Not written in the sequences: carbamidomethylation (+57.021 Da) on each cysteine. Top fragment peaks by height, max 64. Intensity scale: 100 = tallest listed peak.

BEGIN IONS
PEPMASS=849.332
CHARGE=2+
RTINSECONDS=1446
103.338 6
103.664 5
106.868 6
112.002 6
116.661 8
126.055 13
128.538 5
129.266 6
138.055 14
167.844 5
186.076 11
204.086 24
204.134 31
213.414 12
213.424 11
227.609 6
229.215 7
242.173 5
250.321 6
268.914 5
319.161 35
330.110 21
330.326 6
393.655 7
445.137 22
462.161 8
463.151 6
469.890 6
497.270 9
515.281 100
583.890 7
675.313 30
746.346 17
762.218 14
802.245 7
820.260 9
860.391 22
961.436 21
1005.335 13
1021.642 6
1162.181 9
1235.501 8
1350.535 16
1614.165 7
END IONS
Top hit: EAM[Oxidation]DCNTNACPVDGK
Estimated probability: 0.99
Molecular formula: C64H104N20O28S3
Calculated mass: 1696.6491 Da
Intensity explained: 60%
Bond coverage: 9 of 14
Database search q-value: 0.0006
Protein: Hemicentin-1 (HMCN1, A0A2B4SHB7)
Protein positions: 299-313
Residues whose order the peaks leave open: E1-M3, C5-N6, P11-V12, G14-K15
Annotated peaks: y5 515.281, y3 319.161, y2 204.134, y6 675.313, y8 860.391, b4-H2O 445.137, b3-H2O 330.110, y9 961.436, y7 746.346, y12 1350.535, b9-H2O 1005.335, b7-H2O 820.260, y5-H2O 497.270, y11 1235.501, b4 463.151

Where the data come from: Organism of origin: Stylophora pistillata. Sample details: material: skeleton (cleaned skeletal powder); treatment: BS3 cross-linking; extract: EDTA-insoluble skeletal organic matrix. The digestion used trypsin. Instrument of acquisition: Q Exactive HF.